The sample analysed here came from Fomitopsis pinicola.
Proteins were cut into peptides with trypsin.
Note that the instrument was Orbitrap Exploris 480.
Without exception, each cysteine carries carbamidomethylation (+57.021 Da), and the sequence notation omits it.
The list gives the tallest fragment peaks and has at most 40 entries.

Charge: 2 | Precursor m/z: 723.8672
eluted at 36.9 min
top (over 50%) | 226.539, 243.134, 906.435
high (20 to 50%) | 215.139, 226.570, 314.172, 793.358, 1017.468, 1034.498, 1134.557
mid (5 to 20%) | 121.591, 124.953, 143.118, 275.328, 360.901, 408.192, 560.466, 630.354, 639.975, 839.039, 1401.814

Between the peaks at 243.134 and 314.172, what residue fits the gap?
The spacing comes out at 71.038. That corresponds to alanine (A), residue mass 71.037.

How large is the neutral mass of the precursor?
Multiplying (m/z − 1.00728) by 2 gives a neutral mass of 1445.720 Da.

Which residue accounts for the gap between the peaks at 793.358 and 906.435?
Observed difference: 113.077. Matching residue: leucine or isoleucine (L/I). Residue mass: 113.084.

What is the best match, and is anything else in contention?
ELAVQIQQECTK - 99%

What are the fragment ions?
215.14 [a2]; 243.13 [b2]; 314.17 [b3]; 408.19 [y3]; 793.36 [y6]; 906.44 [y7]; 1017.47 [y8-NH3]; 1034.50 [y8]